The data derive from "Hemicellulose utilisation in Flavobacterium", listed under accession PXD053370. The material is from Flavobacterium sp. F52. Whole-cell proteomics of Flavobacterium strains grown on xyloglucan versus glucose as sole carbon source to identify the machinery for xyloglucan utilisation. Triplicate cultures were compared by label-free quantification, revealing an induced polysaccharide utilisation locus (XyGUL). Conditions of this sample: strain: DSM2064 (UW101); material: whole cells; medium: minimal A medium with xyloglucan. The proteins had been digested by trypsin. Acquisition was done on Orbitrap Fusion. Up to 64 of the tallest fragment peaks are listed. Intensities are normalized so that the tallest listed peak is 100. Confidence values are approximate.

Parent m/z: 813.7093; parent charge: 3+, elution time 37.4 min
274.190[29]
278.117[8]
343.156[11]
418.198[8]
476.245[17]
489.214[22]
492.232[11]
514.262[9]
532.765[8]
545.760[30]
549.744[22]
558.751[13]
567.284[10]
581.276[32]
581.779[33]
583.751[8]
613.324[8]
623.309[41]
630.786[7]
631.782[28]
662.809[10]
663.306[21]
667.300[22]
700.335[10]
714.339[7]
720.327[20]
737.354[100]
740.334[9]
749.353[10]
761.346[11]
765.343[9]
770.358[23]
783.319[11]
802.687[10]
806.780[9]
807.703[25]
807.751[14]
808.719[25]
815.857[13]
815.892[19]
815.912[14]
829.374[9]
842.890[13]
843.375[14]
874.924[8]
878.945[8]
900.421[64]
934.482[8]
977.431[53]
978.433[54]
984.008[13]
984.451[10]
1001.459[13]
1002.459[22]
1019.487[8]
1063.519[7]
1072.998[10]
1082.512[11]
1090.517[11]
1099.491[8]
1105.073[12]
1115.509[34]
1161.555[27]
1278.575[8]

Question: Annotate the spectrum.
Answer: y2 +VR (274.190) | y4 +SD (476.245) | y5 +F (623.309) | y6 +N (737.354) | y7 +Y (900.421) | y8 +T (1001.459) | y9 +N (1115.509) | y10 +Y (1278.575) | b2 +NY (278.117) | b8 (977.431) | b8 2+ (489.214) | b9 +I (1090.517) | b9 2+ (545.760) | b10 +A (1161.555) | b10 2+ (581.276) | b11 2+ +Y (662.809) | b13 2+ +NT (770.358) | y6-NH3 (720.327) | y8-NH3 (984.451) | y8-H2O 2+ (492.232) | y9-NH3 2+ (549.744) | y10-H2O 2+ (630.786) | y18-NH3 2+ (1072.998) | b13-H2O 2+ (761.346) | b14-H2O 2+ (842.890) | b14-NH3 2+ (843.375) | p-H2O 3+ (807.703) | int(ERDL) (514.262) | b10 2+ iso1 (581.779) | b8 iso1 (978.433)

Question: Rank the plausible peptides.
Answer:
#1 NYGERDLEIAYNTYNFSDVR | firm

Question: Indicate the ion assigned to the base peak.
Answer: Peak at m/z 737.354, assigned y6: the last 6 residues (NFSDVR), charge 1+.

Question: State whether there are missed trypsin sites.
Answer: 1, namely after R5.

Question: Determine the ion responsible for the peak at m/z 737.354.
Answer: m/z 737.354 is due to y6, that is, the last 6 residues (NFSDVR), charge 1+.

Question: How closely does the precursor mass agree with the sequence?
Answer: Theory gives m/z 813.7119; the error is then -3.2 ppm.